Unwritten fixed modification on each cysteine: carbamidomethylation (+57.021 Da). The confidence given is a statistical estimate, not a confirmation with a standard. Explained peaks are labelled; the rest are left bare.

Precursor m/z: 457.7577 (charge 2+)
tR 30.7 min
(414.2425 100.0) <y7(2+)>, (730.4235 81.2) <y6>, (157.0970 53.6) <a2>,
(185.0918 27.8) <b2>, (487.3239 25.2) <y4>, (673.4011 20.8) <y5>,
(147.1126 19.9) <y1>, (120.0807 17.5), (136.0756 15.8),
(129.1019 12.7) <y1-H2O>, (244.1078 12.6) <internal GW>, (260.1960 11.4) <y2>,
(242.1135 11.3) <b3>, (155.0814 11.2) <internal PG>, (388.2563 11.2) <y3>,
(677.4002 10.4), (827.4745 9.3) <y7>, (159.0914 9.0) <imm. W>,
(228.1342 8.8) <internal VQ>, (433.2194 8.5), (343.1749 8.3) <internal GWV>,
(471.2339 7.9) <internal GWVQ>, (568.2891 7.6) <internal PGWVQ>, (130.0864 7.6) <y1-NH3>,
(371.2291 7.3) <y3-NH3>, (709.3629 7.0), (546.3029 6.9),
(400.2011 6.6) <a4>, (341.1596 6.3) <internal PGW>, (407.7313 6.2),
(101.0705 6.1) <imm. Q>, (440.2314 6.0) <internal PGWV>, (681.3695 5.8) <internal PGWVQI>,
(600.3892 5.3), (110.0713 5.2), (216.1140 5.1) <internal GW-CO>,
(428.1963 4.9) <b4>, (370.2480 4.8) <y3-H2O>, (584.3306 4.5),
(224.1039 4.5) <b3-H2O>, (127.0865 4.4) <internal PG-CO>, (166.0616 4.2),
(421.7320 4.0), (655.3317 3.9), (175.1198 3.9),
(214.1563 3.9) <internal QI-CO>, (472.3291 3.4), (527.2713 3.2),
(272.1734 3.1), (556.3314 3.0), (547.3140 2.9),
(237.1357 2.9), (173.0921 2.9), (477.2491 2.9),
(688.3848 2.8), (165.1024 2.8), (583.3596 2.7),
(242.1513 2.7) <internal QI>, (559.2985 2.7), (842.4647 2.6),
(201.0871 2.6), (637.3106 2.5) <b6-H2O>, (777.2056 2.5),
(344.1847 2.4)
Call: SPGWVQIK [confident, 99%]
Modifications: none | Matched intensity: 78% | Bond coverage: 7 of 7 | From protein: Small G protein signaling modulator 3 (SGSM3, Q96HU1) | Protein positions: 693-700 | Organism: Homo sapiens | Neutral mass: 913.501 Da

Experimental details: The sample originates from Homo sapiens. The proteins were cleaved with trypsin. Fragment ions were generated by HCD.